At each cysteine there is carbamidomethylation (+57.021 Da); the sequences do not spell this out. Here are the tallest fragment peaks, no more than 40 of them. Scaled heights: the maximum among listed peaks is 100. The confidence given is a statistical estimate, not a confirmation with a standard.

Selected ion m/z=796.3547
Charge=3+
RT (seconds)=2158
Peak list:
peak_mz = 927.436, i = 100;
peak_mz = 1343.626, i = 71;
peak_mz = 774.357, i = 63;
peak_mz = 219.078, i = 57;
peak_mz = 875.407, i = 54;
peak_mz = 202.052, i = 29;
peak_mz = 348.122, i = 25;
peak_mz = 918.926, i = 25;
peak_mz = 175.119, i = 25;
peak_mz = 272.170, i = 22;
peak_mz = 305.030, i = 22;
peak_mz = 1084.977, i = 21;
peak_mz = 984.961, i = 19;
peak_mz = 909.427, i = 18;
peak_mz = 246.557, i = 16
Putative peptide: AM(+15.99)EADPEFHPTNGVTPSADEQK
Probability correct: 90%
Elemental formula: C100H151N27O39S; Precursor mass error: +1.7 ppm; Cleavages seen: 7 of 21; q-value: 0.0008; Measured neutral mass: 2386.042 Da; Residues the ladder does not order: A1-M2, P6-H9, P10-V14, P16-K22
Peak labels: 927.436 y17++, 1343.626 y13, 774.357 y7, 219.078 b2, 875.407 y8, 348.122 b3, 918.926 y17-NH3++, 1084.977 y20++, 984.961 y18++

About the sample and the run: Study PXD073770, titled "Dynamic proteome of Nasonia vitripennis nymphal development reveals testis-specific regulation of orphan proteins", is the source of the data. Taxon: Nasonia vitripennis. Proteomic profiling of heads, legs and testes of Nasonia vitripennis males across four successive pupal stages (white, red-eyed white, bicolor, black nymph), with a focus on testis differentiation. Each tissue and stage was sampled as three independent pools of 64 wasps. The proteins had been digested by trypsin. MS used: Q Exactive HF.